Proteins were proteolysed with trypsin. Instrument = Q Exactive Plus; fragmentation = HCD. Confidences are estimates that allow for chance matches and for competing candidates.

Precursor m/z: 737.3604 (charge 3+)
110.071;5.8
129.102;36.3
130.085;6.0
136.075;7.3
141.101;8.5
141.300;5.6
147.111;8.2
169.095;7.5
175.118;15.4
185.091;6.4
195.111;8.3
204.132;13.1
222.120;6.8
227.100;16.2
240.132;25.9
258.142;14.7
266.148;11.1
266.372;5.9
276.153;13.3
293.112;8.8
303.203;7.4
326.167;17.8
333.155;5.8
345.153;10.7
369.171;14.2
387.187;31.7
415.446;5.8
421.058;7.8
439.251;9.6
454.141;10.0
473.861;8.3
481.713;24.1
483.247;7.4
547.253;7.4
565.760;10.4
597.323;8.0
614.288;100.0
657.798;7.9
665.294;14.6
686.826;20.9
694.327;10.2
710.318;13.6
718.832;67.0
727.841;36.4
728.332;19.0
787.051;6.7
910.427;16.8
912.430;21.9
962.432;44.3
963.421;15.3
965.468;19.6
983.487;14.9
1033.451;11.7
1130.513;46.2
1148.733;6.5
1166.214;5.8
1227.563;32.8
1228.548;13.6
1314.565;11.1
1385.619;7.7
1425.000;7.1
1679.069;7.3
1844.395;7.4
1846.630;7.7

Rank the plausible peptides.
{"EKEPEVIASPPAPAEHHDEK": "99%"}

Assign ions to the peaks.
{"110.07": "imm(H)", "129.10": "y1-H2O", "130.09": "y1-NH3", "141.10": "internal PA-CO", "147.11": "y1", "169.10": "internal PA", "185.09": "b3-H2O 2+", "195.11": "internal PP", "227.10": "internal EP", "240.13": "b2-H2O", "258.14": "b2", "266.15": "internal PPA", "276.15": "y2", "326.17": "internal PEV", "333.16": "y5 2+", "369.17": "b3-H2O", "387.19": "b3", "439.25": "internal PEVI", "481.71": "y8 2+", "483.25": "b9-H2O 2+", "565.76": "y10 2+", "597.32": "internal PEVIAS", "614.29": "y11 2+", "657.80": "y12 2+", "665.29": "y5", "694.33": "b6-H2O", "910.43": "b17 2+", "912.43": "y17 2+", "962.43": "y8", "965.47": "b9-H2O", "983.49": "b9", "1033.45": "y9", "1130.51": "y10", "1227.56": "y11", "1385.62": "y13"}

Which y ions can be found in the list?
y1, y2, y5, y8, y9, y10, y11, y12, y13 and y17.